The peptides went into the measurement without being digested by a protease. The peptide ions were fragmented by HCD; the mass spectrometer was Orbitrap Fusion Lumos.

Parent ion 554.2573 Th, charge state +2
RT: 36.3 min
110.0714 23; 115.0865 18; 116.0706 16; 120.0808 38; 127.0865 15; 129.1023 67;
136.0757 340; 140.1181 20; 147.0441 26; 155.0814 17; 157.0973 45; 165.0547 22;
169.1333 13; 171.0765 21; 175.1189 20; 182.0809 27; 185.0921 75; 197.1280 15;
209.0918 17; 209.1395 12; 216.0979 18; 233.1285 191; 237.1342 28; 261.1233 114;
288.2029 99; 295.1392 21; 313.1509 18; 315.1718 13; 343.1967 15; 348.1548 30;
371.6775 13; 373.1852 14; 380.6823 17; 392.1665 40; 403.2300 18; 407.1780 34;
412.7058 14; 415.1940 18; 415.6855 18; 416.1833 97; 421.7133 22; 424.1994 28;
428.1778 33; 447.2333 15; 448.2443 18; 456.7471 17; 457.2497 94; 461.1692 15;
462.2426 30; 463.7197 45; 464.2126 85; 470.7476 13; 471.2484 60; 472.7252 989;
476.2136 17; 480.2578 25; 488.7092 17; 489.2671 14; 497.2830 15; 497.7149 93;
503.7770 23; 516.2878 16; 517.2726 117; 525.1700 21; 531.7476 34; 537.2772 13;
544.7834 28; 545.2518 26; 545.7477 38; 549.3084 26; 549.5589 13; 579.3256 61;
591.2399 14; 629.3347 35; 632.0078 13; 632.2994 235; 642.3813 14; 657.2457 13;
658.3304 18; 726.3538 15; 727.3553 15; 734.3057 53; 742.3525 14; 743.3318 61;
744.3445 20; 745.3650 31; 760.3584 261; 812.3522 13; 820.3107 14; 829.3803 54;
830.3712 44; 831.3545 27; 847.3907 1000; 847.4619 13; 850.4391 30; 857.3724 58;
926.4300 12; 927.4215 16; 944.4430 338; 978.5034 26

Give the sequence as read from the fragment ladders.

The precursor at m/z 554.2573, charge 2+, has a neutral mass of 1106.500 Da.

y ladder, starting at 19.018 for water plus a proton, read from the C-terminus:
y2 288.2029: +269.1851 = tentatively L/I + R, order unknown
y3 403.2300: +115.0271 = D
y4 517.2726: +114.0426 = N
y5 632.2994: +115.0268 = D
y6 760.3584: +128.0590 = Q
y7 847.3907: +87.0323 = S
y8 944.4430: +97.0523 = P
Subtracting the last y ion from MH+: 163.06 = Y

b series read N-terminus first; origin at a proton (1.007):
b2 261.1233: +260.1160 = tentatively L/I + M(+15.99), or P + Y, order unknown
b3 348.1548: +87.0315 = S
b4 476.2136: +128.0588 = Q
b5 591.2399: +115.0263 = D
b7 820.3107: +229.0708 = tentatively D + N, order unknown
MH+ minus water minus the last b ion: 269.19 = tentatively L/I + R, order unknown

Partial sequence: YPSQDND(269.1851 Da).

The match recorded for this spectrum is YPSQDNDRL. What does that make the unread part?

269.1851 Da is RL, whose residues add up to 269.185.
Peptide mass: 1106.499 Da (calculated).

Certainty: 99%
Annotated peaks: 136.0757 imm Y, 157.0973 PS-CO internal, 185.0921 PS internal, 216.0979 SQ internal, 233.1285 a_2, 261.1233 b_2, 288.2029 y_2, 295.1392 PSQ-H2O internal, 313.1509 PSQ internal, 348.1548 b_3, 371.6775 y_6-H2O++, 380.6823 y_6++, 403.2300 y_3, 415.1940 y_7-H2O++, 415.6855 y_7-NH3++, 424.1994 y_7++, 428.1778 PSQD internal, 463.7197 y_8-H2O++, 464.2126 y_8-NH3++, 472.7252 y_8++, 476.2136 b_4, 488.7092 b_8++, 517.2726 y_4, 545.2518 precursor-H2O++, 545.7477 precursor-NH3++, 591.2399 b_5, 632.2994 y_5, 657.2457 PSQDND internal, 742.3525 y_6-H2O, 743.3318 y_6-NH3, 760.3584 y_6, 820.3107 b_7, 829.3803 y_7-H2O, 830.3712 y_7-NH3, 847.3907 y_7, 926.4300 y_8-H2O, 927.4215 y_8-NH3, 944.4430 y_8